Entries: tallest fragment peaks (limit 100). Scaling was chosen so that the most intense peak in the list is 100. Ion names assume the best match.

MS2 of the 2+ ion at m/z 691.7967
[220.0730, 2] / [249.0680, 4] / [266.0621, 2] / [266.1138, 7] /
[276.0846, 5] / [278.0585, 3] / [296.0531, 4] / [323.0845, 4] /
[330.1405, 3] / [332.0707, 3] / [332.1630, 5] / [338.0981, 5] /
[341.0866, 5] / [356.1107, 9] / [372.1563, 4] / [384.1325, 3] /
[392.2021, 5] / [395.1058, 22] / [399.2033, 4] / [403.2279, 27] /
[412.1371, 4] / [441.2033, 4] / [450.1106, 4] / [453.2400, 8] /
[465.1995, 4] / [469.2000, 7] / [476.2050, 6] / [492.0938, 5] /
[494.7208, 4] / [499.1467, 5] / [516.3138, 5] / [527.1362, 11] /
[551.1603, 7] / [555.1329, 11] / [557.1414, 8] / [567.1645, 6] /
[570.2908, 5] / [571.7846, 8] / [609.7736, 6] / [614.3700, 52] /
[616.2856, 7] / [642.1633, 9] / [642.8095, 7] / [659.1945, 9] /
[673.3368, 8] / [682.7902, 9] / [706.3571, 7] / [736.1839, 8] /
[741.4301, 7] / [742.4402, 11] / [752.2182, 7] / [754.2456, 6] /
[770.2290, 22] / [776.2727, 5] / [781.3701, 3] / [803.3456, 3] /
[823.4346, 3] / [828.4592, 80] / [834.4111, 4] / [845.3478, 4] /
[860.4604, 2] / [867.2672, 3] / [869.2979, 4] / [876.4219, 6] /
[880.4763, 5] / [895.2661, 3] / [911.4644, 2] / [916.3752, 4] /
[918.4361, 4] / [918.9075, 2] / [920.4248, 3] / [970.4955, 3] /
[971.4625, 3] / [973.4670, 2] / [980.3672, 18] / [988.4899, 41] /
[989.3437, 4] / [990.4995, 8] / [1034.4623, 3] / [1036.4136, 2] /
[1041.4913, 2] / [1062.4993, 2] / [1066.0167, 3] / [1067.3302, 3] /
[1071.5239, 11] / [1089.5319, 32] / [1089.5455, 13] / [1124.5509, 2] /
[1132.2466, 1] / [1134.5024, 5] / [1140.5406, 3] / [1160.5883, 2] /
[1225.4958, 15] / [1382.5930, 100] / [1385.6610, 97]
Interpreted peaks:
- parent, 1382.5930
- y7, 828.4592
- y8, 988.4899
- y9, 1089.5319
- y3, 403.2279
- b6, 770.2290
- b3, 395.1058
- b8, 980.3672
- b4, 555.1329
- y9-H2O, 1071.5239
- parent-H2O^2+, 682.7902
- b5, 642.1633
- y10-H2O^2+, 571.7846
- b6-H2O, 752.2182
- y6, 741.4301
- y4, 516.3138
- y8-NH3, 971.4625
- y8-H2O, 970.4955
- b7, 867.2672
- y10, 1160.5883
- a2, 266.0621
Possible identities:
1. C(cys)ATC(cam)SQPILDR (confidence 0.90)
Formula: C53H91N17O20S3; Calculated mass: 1381.5788 Da; Mass error: +0.0 ppm; Intensity explained: 45%; Backbone bonds with an ion: 8 of 10; From protein: Thyroid receptor-interacting protein 6 (TRIP6, Q15654); Measured neutral mass: 1381.579 Da

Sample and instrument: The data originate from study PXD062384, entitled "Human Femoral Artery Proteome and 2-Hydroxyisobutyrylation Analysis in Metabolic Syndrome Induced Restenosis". Species: Homo sapiens. The digesting enzyme was trypsin. Spectra from timsTOF Pro. Multiply charged fragments may be listed at their singly charged m/z, since the data were charge-deconvoluted.